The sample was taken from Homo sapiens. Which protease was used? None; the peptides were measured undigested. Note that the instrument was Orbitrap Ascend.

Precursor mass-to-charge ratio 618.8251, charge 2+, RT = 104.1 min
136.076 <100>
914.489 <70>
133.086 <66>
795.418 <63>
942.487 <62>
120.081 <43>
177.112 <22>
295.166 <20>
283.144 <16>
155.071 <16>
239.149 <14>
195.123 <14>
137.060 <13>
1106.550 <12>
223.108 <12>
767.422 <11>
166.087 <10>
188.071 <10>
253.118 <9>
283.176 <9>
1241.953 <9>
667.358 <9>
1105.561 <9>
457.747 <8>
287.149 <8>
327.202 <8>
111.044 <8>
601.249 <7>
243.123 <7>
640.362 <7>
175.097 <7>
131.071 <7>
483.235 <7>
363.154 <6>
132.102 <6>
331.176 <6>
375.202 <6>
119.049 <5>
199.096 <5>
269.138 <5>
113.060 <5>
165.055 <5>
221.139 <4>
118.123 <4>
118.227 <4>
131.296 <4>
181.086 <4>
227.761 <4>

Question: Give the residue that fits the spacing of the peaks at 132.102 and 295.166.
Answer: A residue mass of 163.063, that of tyrosine (Y), matches the observed gap of 163.064.

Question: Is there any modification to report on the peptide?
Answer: No modification to report.

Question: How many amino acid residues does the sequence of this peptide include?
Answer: Number of residues: 9.

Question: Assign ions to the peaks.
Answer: 132.102 (y1 +L), 295.166 (y2 +Y), 483.235 (b3 +YYR), 667.358 (b5 +AI), 795.418 (b6 +Q), 942.487 (b7 +F), 767.422 (a6), 914.489 (a7), 120.081 (imm(F)), 136.076 (imm(Y))

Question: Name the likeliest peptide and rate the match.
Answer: YYRAIQFYL (prob. 99%)

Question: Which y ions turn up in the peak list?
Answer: y1 and y2.

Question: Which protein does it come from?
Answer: Clathrin heavy chain 1 (CLTC, Q00610), residues 1404 to 1412.

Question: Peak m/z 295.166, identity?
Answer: At m/z 295.166: y2, corresponding to the last 2 residues (YL), charge 1+.

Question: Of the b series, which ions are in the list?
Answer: b3, b5, b6 and b7.